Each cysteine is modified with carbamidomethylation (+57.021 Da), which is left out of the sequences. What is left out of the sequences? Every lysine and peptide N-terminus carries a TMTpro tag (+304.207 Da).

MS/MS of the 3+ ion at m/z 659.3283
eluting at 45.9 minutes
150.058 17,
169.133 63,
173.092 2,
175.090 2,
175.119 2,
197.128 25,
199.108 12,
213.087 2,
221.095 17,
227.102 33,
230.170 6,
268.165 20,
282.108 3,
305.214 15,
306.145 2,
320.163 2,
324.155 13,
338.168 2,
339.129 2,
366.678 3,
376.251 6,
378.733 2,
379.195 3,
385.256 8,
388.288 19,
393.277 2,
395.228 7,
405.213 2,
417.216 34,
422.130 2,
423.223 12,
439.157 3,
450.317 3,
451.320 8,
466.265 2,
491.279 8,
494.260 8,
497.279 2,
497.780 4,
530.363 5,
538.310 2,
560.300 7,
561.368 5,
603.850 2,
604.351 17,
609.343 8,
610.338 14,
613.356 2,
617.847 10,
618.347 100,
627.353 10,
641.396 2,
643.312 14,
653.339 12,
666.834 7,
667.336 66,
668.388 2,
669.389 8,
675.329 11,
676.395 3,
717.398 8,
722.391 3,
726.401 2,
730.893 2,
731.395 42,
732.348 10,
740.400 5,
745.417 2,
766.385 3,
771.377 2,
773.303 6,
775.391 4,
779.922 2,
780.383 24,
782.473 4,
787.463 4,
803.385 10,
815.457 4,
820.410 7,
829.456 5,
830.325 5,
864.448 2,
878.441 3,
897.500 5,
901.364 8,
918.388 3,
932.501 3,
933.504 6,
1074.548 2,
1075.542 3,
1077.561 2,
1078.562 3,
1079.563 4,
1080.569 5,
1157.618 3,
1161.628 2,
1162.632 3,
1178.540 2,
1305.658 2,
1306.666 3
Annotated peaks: y1 +M at 150.058; y2 +A at 221.095; y3 +V at 320.163; y4 +P at 417.216; y6 +PE at 643.312; y7^2+ +K at 538.310; b1 +A at 376.251; b2 +D at 491.279; b4 +S(ph)D at 773.303; b5 +G at 830.325; b6 +A at 901.364; b7^2+ +K at 667.336; b9^2+ +PE at 780.383; b11^2+ +PV at 878.441; b3-H3PO4 at 560.300; b4-H3PO4 at 675.329; b5-H3PO4 at 732.348; b6-H3PO4 at 803.385; b7-H3PO4^2+ at 618.347; b9-H3PO4^2+ at 731.395; b9-H2O^2+ at 771.377; b10-H3PO4^2+ at 779.922; b11-H3PO4^2+ at 829.456; internal-PV-CO at 169.133; internal-PV at 197.128; internal-PE-CO at 199.108; internal-PE at 227.102; internal-PVA at 268.165; internal-PEP-H2O at 306.145; internal-PEP at 324.155; internal-PEPV at 423.223; internal-PEPVA at 494.260; internal-KP at 530.363; internal-GAK at 561.368; internal-DGAK at 676.395; intact tag at 305.214
Possible peptides: {"ADS(ph)DGAKPEPVAM": 0.99}
Error: +0.6 ppm
Intensity explained: 68%
Bond coverage: 10 of 12
Protein: Hepatoma-derived growth factor-related protein 2 (HDGFL2, Q7Z4V5)
Location: 238-250

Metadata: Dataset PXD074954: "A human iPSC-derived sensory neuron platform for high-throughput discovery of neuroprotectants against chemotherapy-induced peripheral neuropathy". The sample was taken from Homo sapiens. Sample conditions: run type: fraction series; extract: Fe-NTA phosphopeptide enrichment; fraction: 21. The protease used was trypsin. Acquired on Orbitrap Ascend with HCD.